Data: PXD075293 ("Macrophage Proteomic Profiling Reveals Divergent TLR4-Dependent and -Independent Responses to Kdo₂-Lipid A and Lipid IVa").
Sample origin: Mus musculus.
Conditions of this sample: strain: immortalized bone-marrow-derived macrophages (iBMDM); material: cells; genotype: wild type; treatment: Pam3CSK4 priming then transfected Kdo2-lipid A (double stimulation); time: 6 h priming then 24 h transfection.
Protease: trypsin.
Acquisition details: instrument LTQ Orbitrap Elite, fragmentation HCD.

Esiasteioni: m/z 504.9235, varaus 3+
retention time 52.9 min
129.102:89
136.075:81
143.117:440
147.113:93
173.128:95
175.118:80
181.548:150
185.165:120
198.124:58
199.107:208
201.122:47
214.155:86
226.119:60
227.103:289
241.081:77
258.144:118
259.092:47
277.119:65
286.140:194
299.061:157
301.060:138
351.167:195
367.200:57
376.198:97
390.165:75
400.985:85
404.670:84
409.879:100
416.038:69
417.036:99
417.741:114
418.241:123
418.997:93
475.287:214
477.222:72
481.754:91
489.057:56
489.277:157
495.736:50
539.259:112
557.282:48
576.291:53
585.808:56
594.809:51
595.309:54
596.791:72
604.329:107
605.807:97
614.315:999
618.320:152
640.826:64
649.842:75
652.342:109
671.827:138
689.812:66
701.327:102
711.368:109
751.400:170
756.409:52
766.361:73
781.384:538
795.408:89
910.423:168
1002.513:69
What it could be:
1. [Carbamidomethyl]-LDPQNHVLYSNR, probability 80%
2. something unlisted, probability 20%
Observed mass: 1511.749 Da
Ions assigned: 136.075 (imm(Y)), 143.117 (a1), 175.118 (y1), 258.144 (a2), 286.140 (b2), 367.200 (y6-H2O^2), 376.198 (y3), 409.879 (y10^3), 477.222 (internal PQNH), 539.259 (y4), 557.282 (y9-NH3^2), 576.291 (internal PQNHV), 605.807 (y10-NH3^2), 614.315 (y10^2), 652.342 (y5), 671.827 (y11^2), 751.400 (y6), 1002.513 (y8)